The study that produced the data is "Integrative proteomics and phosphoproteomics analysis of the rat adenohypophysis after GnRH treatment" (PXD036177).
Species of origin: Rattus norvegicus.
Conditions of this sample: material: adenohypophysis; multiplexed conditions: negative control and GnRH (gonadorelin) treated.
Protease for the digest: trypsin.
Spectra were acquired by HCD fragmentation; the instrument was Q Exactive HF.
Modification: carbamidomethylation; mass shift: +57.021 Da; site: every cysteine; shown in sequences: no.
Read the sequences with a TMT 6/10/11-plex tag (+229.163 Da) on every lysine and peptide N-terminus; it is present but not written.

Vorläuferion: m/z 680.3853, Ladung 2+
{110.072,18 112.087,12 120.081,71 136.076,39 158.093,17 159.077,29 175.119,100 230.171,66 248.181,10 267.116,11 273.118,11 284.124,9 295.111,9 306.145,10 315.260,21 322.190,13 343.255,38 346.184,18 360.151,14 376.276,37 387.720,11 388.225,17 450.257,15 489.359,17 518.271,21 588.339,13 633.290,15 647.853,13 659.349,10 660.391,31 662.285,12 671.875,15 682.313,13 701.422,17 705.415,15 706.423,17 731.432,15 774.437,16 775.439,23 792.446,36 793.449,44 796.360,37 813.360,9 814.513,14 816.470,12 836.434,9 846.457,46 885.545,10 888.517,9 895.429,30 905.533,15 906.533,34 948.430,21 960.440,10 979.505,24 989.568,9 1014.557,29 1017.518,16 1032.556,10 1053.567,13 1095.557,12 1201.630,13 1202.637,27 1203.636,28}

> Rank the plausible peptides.
LMNLLAENGR
Confidence: firm, 99%

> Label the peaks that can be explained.
112.09 -> imm R-NH3 | 158.09 -> y1-NH3+ | 175.12 -> y1+ | 230.17 -> cleaved tag | 315.26 -> a1+ | 343.26 -> b1+ | 346.18 -> y3+ | 588.34 -> b3+ | 659.35 -> y6+ | 671.88 -> prec-NH3++ | 701.42 -> b4+ | 814.51 -> b5+ | 885.55 -> b6+ | 1017.52 -> y9+

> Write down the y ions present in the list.
y1, y3, y6 and y9.